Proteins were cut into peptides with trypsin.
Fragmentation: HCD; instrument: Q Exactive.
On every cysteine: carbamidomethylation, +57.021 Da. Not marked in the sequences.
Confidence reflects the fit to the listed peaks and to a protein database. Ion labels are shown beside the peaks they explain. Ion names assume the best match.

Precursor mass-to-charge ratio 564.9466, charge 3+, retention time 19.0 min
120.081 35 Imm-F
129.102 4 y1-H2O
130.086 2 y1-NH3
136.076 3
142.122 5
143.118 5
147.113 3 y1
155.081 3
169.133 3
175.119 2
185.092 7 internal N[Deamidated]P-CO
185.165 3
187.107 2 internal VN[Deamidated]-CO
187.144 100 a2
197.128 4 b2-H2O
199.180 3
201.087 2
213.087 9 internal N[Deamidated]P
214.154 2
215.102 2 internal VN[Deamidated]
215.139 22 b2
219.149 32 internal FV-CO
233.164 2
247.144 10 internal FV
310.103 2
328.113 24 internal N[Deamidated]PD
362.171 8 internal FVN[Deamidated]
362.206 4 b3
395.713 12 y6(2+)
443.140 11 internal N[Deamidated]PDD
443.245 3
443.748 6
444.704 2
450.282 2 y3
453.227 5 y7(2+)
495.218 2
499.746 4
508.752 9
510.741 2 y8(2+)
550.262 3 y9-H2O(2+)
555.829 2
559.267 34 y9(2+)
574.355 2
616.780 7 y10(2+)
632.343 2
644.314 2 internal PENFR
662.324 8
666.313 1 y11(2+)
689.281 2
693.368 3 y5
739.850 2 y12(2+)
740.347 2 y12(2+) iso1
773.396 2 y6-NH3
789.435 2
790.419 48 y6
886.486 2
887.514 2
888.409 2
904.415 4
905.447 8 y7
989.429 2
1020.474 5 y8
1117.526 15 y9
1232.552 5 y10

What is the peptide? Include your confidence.
- TIFVN[Deamidated]PDDPENFRK [99%]

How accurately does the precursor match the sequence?
theoretical_mz=564.9458; error=+1.5 ppm.

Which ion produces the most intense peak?
The ion a2 gives the peak at m/z 187.144; it corresponds to the first 2 residues (TI), charge 1+, minus CO.